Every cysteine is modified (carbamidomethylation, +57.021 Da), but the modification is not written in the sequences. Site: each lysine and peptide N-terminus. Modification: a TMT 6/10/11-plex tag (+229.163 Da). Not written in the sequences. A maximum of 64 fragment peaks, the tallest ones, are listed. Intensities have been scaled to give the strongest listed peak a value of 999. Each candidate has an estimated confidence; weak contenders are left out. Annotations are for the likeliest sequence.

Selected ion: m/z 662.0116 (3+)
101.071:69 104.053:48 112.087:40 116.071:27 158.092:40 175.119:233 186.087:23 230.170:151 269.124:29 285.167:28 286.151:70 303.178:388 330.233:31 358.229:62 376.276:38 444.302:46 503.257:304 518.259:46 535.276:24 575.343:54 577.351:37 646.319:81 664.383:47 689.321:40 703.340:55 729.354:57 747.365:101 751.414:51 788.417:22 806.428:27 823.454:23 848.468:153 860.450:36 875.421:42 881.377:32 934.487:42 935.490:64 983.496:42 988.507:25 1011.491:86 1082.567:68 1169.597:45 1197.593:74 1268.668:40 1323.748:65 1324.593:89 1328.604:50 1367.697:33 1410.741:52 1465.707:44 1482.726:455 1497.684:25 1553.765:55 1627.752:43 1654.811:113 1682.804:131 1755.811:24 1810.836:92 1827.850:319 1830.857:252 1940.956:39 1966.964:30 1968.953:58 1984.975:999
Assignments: 376.276 is y1 +K | 577.351 is y3 +SN | 664.383 is y4 +S | 751.414 is y5 +S | 848.468 is y6 +P | 444.302 is b2 +TL | 575.343 is b3 +M | 806.428 is b6 +SSG | 934.487 is b7 +Q | 788.417 is b6-H2O | 101.071 is imm(Q) | 104.053 is imm(M) | 230.170 is whole tag
Interpretation: TLMSSGQMAPSSSNK
P(correct): 90%
Mass error: -2.1 ppm | Cleavages seen: 9 of 14 | Organism: Homo sapiens | Observed mass: 1983.013 Da

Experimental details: The sample analysed here came from Homo sapiens. Experimental condition: material: esophageal biopsy; multiplexed: Barrett's esophagus, paired adjacent normal and non-Barrett's control biopsies. Protein cleavage by trypsin. Recorded on Q Exactive HF-X. Charge deconvolution was applied to those fragments whose charge was readable.